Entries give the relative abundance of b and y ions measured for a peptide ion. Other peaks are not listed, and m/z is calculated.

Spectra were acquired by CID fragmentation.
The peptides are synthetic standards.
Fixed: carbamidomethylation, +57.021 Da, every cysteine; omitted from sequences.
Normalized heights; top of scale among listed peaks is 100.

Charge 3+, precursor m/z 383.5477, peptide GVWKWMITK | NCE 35
peak 157.097 7 = b2
peak 361.245 3 = y3
peak 403.733 1 = y6^2
peak 496.773 100 = y7^2

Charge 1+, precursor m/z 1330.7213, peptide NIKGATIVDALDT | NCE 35
peak 484.288 2 = b5
peak 585.336 4 = b6
peak 633.309 2 = y6
peak 698.420 10 = b7
peak 797.488 14 = b8
peak 847.441 1 = y8
peak 912.515 45 = b9
peak 975.499 2 = y10
peak 983.552 18 = b10
peak 1096.636 51 = b11
peak 1103.594 17 = y11
peak 1211.663 100 = b12
peak 1216.678 4 = y12

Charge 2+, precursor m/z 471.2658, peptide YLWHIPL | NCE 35
peak 229.155 46 = y2
peak 277.155 37 = b2
peak 342.239 8 = y3
peak 389.734 6 = y6^2
peak 405.719 36 = b6^2
peak 463.234 10 = b3
peak 479.298 2 = y4
peak 600.293 6 = b4
peak 665.377 100 = y5
peak 713.377 55 = b5
peak 778.461 5 = y6
peak 810.430 2 = b6

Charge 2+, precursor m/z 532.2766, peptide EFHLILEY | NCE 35
peak 182.081 51 = y1
peak 311.124 11 = y2
peak 377.218 2 = b6^2
peak 414.177 2 = b3
peak 424.208 16 = y3
peak 441.740 31 = b7^2
peak 467.755 1 = y7^2
peak 640.345 23 = b5
peak 650.376 1 = y5
peak 753.429 33 = b6
peak 882.472 100 = b7

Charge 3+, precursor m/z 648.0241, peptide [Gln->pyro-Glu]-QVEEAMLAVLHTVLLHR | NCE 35
peak 211.108 3 = b2
peak 269.677 2 = y4^2
peak 312.178 7 = y2
peak 340.150 9 = b3
peak 425.262 5 = y3
peak 438.264 6 = y7^2
peak 469.193 18 = b4
peak 494.806 13 = y8^2
peak 538.346 21 = y4
peak 540.230 34 = b5
peak 544.340 25 = y9^2
peak 579.859 38 = y10^2
peak 602.805 2 = b11^2
peak 636.401 82 = y11^2
peak 637.414 10 = y5
peak 653.329 2 = b12^2
peak 671.271 15 = b6
peak 701.921 100 = y12^2
peak 702.863 17 = b13^2
peak 737.440 91 = y13^2
peak 738.462 23 = y6
peak 759.405 1 = b14^2
peak 784.355 11 = b7
peak 801.961 49 = y14^2
peak 855.392 8 = b8
peak 866.482 9 = y15^2
peak 875.521 2 = y7
peak 884.477 2 = b16^2
peak 954.460 2 = b9
peak 1067.544 2 = b10
peak 1305.651 1 = b12